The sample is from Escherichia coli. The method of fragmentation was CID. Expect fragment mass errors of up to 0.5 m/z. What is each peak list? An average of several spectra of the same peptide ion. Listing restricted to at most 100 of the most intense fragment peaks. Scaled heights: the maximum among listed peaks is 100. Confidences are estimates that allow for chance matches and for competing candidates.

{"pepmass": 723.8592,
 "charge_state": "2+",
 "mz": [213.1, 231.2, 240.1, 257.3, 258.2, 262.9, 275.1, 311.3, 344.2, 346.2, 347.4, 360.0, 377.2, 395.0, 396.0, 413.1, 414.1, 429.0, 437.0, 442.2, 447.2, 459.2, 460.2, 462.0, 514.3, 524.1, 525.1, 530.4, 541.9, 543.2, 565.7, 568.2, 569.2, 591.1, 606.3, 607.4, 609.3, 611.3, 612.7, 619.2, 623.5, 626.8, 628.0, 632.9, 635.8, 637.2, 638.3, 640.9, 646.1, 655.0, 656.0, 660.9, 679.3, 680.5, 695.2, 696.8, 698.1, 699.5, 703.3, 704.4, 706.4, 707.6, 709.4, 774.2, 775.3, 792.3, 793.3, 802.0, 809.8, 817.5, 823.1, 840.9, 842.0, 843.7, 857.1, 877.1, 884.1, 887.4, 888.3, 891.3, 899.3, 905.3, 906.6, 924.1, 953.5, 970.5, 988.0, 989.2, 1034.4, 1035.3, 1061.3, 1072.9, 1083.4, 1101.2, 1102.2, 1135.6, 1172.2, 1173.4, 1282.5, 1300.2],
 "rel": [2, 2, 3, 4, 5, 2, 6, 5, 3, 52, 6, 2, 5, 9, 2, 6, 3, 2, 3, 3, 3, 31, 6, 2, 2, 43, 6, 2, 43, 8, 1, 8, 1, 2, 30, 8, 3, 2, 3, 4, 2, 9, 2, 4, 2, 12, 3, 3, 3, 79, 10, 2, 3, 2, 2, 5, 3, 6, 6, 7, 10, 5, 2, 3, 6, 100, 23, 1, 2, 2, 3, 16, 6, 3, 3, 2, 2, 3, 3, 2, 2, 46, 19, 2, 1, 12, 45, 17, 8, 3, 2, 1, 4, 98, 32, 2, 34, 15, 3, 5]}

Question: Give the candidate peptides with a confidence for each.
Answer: Q(-17.03)AETEIADFIAQK, probability 99%

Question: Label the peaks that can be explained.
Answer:
| m/z | ion |
|---|---|
| 275.1 | y2 |
| 346.2 | y3 |
| 395.0 | b4-H2O |
| 413.1 | b4 |
| 459.2 | y4 |
| 460.2 | y4 iso1 |
| 524.1 | b5-H2O |
| 541.9 | b5 |
| 568.2 | y10(2+) |
| 606.3 | y5 |
| 607.4 | y5 iso1 |
| 637.2 | b6-H2O |
| 638.3 | b6-H2O iso1 |
| 655.0 | b6 |
| 656.0 | b6 iso1 |
| 774.2 | y7-H2O |
| 792.3 | y7 |
| 793.3 | y7 iso1 |
| 823.1 | b8-H2O |
| 840.9 | b8 |
| 842.0 | b8 iso1 |
| 887.4 | y8-H2O |
| 888.3 | y8-NH3 |
| 905.3 | y8 |
| 988.0 | b9 |
| 1034.4 | y9 |
| 1035.3 | y9 iso1 |
| 1083.4 | b10-H2O |
| 1101.2 | b10 |
| 1102.2 | b10 iso1 |
| 1172.2 | b11 |
| 1282.5 | b12-H2O |

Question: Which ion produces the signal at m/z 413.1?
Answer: For m/z 413.1, the assignment is b4: the first 4 residues (QAET), charge 1+.

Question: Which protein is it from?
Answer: Protein GnsA (gnsA, P0AC92), residues 9 to 21.